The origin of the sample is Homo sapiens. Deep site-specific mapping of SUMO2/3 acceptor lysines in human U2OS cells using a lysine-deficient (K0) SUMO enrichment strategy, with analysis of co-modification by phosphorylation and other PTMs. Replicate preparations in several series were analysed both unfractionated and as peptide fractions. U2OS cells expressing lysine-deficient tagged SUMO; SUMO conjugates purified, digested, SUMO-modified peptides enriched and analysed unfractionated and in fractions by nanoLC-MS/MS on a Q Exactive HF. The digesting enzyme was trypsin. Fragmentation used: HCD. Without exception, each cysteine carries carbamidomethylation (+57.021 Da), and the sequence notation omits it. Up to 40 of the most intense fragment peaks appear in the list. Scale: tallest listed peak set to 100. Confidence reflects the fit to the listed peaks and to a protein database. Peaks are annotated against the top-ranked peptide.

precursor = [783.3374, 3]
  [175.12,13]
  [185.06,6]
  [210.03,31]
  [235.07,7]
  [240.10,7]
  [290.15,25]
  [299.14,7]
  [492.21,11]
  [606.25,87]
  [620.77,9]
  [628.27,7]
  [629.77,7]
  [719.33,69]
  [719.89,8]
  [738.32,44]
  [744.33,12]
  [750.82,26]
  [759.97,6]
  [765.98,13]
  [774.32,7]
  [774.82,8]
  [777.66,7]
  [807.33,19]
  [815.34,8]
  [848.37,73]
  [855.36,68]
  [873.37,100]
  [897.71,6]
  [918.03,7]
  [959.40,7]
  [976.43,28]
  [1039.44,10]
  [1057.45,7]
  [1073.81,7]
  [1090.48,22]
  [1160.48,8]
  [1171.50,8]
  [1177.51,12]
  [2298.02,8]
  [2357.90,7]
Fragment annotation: y1 (175.12), y2 (290.15), y4 (492.21), y5 (606.25), y6 (719.33), y7 (848.37), y8 (976.43), y9 (1090.48), y10 (1177.51), y13++ (738.32), b6 (744.33), b7 (873.37), b9 (1057.45), b10 (1171.50), b11++ (629.77), b13++ (750.82), b14++ (815.34), y8-NH3 (959.40), y10-NH3 (1160.48), b2-H2O (240.10), b7-H2O (855.36), b9-H2O (1039.44), b11-H2O++ (620.77), parent-NH3+++ (777.66), int. PSN (299.14), int. PSNSNQ (628.27)
Possible identities:
1. EQSRQDEPSNSNQEINSDDR: 99%
Elemental formula: C89H142N32O43 | Calculated monoisotopic mass: 2346.9909 Da | Precursor error: -0.2 ppm | Bond coverage: 12 of 19 | Protein: Zinc finger protein 106 (ZNF106, Q9H2Y7) | Observed mass: 2346.990 Da